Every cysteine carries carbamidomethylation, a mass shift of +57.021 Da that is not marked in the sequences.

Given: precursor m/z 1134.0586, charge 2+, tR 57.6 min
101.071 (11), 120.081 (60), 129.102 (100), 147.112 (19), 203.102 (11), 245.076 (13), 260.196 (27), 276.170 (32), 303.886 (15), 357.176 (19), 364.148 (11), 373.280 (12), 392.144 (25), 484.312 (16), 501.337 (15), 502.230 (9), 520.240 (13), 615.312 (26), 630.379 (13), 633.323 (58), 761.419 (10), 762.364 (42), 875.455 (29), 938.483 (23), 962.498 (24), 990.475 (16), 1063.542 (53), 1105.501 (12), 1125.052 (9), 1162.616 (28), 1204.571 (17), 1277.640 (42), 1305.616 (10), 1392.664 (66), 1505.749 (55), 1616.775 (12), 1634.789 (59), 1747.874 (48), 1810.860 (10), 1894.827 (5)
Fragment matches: 101.07 (immonium Q), 120.08 (immonium F), 129.10 (y1-H2O), 147.11 (y1), 245.08 (b2), 260.20 (y2), 276.17 (int(FK)), 364.15 (a3), 373.28 (y3), 392.14 (b3), 484.31 (y4-NH3), 501.34 (y4), 502.23 (b4-H2O), 520.24 (b4), 615.31 (b5-H2O), 630.38 (y5), 633.32 (b5), 761.42 (y6), 762.36 (b6), 875.46 (b7), 938.48 (y16++), 962.50 (y8), 990.48 (b8), 1063.54 (y9), 1105.50 (b9), 1125.05 (precursor-H2O++), 1162.62 (y10), 1204.57 (b10), 1277.64 (y11), 1305.62 (b11), 1505.75 (y13), 1616.78 (y14-H2O), 1634.79 (y14), 1747.87 (y15), 1894.83 (b16)
Peptide matches: {"(+27.99)-SEFKLELDDVTSNMEQIIK": "more likely than not, 65%", "S(+27.99)EFKLELDDVTSNMEQIIK": "less likely, 25%"}

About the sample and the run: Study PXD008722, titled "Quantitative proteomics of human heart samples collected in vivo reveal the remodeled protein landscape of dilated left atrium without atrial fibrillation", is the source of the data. The biological source of the sample is Homo sapiens. Proteins were cut into peptides with trypsin. Note that the data were acquired on Q Exactive with HCD fragmentation.